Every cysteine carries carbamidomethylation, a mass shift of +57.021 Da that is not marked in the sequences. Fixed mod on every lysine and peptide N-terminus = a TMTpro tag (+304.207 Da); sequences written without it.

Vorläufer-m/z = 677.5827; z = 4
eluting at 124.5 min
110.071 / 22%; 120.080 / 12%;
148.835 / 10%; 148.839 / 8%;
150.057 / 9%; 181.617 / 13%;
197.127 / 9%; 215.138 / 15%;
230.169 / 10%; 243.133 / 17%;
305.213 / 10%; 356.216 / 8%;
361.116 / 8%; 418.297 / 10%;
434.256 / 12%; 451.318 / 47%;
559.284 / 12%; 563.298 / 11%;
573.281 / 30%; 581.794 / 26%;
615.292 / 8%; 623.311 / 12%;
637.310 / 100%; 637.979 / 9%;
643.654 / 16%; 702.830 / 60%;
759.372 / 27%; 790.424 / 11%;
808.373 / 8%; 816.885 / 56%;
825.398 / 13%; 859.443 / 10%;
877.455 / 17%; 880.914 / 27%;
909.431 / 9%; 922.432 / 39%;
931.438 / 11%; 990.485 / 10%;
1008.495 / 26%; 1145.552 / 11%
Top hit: EENLSMHQMLDQTLLELNNM, probability 99%
Chemical formula: C107[13C]7H188N28[15N]2O39S3 | Calculated mass: 2706.2988 Da | Error: +1.1 ppm | Precursor neutral mass: 2706.302 Da
Labelled peaks: 110.071: Imm-H, 150.057: y1, 197.127: int. TL-H2O, 215.138: int. TL, 243.133: int. LE, 305.213: cleaved tag, 356.216: int. LLE, 361.116: y3-NH3, 434.256: b1, 563.298: b2, 573.281: b7²⁺, 637.310: b8²⁺, 702.830: b9²⁺, 759.372: b10²⁺, 790.424: b4, 808.373: b11-NH3²⁺, 816.885: b11²⁺, 859.443: b5-H2O, 877.455: b5, 880.914: b12²⁺, 922.432: b13-H2O²⁺, 931.438: b13²⁺, 990.485: b6-H2O, 1008.495: b6, 1145.552: b7

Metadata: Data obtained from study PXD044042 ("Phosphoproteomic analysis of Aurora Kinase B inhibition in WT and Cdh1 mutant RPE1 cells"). The sample was prepared from Homo sapiens. Urea lysis, reduction/alkylation, LysC/trypsin digestion, TMT16 labelling, pooling, Fe-NTA phosphopeptide enrichment, StageTip desalting; hrMS2 on Orbitrap Eclipse (flow-through fractionated by basic reverse phase for RTS-SPS-MS3). Conditions of this sample: strain: RPE1; material: cells; tmt mix: wild type and Cdh1 mutant, barasertib and untreated. Protease used: trypsin. MS instrument: Orbitrap Eclipse | fragmentation: HCD.